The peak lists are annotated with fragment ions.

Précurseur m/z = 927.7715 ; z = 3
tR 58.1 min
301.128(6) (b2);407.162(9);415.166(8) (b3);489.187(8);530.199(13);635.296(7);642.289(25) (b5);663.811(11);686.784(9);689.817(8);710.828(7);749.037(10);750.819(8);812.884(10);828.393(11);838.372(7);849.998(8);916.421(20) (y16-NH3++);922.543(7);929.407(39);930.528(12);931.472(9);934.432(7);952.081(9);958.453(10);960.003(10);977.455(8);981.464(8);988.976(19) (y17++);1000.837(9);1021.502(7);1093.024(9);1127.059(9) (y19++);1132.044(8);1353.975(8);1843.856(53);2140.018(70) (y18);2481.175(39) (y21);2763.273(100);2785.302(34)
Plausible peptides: {"WNNNIYQLNPYMTTEANHNTSKK": "60%"}
Neutral mass: 2780.293 Da

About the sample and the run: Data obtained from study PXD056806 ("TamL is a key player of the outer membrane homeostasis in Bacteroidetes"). The analysed material came from Flavobacterium johnsoniae. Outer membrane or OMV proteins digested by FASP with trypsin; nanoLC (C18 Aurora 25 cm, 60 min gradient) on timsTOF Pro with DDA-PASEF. The peptides result from digestion with trypsin. Recorded on timsTOF Pro.